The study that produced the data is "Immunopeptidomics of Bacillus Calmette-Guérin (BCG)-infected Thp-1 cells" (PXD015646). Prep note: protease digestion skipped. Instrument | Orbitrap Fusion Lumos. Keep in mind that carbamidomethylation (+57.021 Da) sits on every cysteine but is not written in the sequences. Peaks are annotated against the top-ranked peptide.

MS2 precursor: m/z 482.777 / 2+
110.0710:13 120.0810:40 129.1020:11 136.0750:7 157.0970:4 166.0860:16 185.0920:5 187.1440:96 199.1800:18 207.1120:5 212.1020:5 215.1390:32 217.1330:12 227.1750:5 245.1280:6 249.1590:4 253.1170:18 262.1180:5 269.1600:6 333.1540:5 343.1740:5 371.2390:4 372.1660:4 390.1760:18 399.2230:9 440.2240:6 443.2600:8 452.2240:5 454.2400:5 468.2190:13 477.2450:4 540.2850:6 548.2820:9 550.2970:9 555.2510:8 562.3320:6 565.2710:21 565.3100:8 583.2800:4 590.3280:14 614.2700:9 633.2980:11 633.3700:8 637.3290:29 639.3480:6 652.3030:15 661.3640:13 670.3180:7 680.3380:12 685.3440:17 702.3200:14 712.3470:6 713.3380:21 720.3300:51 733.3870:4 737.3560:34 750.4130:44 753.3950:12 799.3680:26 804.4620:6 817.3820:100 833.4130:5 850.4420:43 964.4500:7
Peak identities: {"120.0810": "imm F", "166.0860": "y1+", "187.1440": "a2+", "215.1390": "b2+", "550.2970": "y4+", "637.3290": "y5+", "733.3870": "y6-NH3+", "750.4130": "y6+"}
Match: TILSEVRF
Assignment confidence: likely
Competing matches: TLISKNFAA [long shot]
Different peptides fit this precursor.
Precursor neutral mass: 963.539 Da